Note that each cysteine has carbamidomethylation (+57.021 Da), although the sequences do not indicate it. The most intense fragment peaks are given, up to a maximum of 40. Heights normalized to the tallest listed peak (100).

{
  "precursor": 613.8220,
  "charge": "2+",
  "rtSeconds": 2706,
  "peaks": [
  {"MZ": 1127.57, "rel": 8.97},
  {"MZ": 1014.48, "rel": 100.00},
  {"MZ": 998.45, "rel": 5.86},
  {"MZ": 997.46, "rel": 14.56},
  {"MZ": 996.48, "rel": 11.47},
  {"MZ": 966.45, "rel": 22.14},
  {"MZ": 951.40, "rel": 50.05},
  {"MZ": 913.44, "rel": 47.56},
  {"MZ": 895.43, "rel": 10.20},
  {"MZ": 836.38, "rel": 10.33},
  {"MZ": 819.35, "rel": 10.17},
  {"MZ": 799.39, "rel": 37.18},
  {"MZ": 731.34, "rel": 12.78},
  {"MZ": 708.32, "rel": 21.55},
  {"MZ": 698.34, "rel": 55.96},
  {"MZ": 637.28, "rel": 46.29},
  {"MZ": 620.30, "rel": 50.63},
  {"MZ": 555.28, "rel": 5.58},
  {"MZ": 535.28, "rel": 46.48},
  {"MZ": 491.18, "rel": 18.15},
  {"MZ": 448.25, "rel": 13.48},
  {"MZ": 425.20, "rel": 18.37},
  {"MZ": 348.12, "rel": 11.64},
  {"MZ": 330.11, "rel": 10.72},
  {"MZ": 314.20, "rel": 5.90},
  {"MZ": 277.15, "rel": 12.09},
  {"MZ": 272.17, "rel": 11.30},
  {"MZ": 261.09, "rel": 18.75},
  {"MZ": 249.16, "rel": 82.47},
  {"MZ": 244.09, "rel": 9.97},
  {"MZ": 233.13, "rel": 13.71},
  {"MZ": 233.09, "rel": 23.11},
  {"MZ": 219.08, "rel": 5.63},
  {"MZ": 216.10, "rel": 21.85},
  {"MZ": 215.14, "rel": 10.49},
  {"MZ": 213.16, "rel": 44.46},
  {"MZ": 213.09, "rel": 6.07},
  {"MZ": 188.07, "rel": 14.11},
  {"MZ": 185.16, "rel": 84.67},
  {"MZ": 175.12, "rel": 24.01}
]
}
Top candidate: VLTNTYSSSVR
Certainty: very high
Other possibilities: -
Modified residues: none
Precursor error: -0.7 ppm
Bond coverage: 8 of 10
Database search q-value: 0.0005
Neutral mass: 1225.629 Da
Order not fixed by the main ion series: S8-V10
What each peak is: 175.12 y1, 185.16 a2, 213.16 b2, 215.14 internal-LT, 216.10 internal-TN, 314.20 b3, 448.25 y4, 535.28 y5, 555.28 y10-H2O^2, 698.34 y6, 799.39 y7, 895.43 y8-H2O, 913.44 y8, 996.48 y9-H2O, 997.46 y9-NH3, 1014.48 y9, 1127.57 y10

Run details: Proteins were cut into peptides with trypsin. How were the spectra acquired? On Q Exactive, using HCD.